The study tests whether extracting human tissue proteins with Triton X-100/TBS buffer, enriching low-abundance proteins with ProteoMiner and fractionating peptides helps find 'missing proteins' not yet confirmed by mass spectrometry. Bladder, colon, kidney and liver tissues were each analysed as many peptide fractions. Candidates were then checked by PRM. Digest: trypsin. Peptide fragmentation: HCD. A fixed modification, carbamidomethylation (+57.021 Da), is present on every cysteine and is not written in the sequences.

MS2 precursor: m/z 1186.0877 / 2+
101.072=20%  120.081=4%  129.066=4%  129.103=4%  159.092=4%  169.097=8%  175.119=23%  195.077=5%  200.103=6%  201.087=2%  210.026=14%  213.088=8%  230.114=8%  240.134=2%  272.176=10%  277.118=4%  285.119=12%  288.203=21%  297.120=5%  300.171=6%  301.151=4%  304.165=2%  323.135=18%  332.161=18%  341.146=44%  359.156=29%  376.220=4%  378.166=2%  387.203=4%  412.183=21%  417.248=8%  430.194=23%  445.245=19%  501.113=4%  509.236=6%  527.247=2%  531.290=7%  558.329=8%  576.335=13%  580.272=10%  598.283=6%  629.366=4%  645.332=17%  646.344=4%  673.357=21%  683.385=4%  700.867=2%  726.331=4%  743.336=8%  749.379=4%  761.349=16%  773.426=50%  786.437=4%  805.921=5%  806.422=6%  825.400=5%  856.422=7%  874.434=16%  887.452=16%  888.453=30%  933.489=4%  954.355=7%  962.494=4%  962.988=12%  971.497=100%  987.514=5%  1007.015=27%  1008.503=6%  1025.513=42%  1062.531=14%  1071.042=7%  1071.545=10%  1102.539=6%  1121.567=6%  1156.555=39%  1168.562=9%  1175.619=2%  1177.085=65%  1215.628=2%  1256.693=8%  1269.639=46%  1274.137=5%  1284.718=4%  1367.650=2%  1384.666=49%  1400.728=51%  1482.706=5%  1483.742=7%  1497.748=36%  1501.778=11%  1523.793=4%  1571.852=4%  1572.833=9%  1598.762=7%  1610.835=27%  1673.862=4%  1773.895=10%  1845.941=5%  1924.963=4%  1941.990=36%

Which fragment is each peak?
175.119 -> y(1)+; 288.203 -> y(2)+; 417.248 -> y(3)+; 531.290 -> y(4)+; 645.332 -> y(5)+; 773.426 -> y(6)+; 888.453 -> y(7)+; 1025.513 -> y(8)+; 1156.555 -> y(9)+; 1269.639 -> y(10)+; 1384.666 -> y(11)+; 1497.748 -> y(12)+; 749.379 -> y(12)++; 1610.835 -> y(13)+; 805.921 -> y(13)++; 1773.895 -> y(14)+; 887.452 -> y(14)++; 1941.990 -> y(16)+; 971.497 -> y(16)++; 1007.015 -> y(17)++; 1071.042 -> y(18)++; 1121.567 -> y(19)++; 359.156 -> b(3)+; 430.194 -> b(4)+; 527.247 -> b(5)+; 598.283 -> b(6)+; 761.349 -> b(7)+; 874.434 -> b(8)+; 987.514 -> b(9)+; 1102.539 -> b(10)+; 1215.628 -> b(11)+; 1598.762 -> b(14)+; 1367.650 -> y(11)-NH3+; 1924.963 -> y(16)-NH3+; 962.494 -> y(16)-H2O++; 962.988 -> y(16)-NH3++; 1062.531 -> y(18)-NH3++; 213.088 -> b(2)-H2O+; 341.146 -> b(3)-H2O+; 412.183 -> b(4)-H2O+; 509.236 -> b(5)-H2O+; 580.272 -> b(6)-H2O+; 743.336 -> b(7)-H2O+; 856.422 -> b(8)-H2O+; 1177.085 -> prec-H2O++; 169.097 -> internal AP; 200.103 -> internal QA; 230.114 -> internal TQ; 240.134 -> internal APA; 301.151 -> internal TQA; 332.161 -> internal PAY; 445.245 -> internal PAYL; 558.329 -> internal PAYLI; 673.357 -> internal PAYLID; 101.072 -> immonium Q; 806.422 -> y(13)++ iso1; 1071.545 -> y(18)++ iso1

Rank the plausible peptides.
ETQAPAYLIDLMHDKNNEIR
Confidence: 99%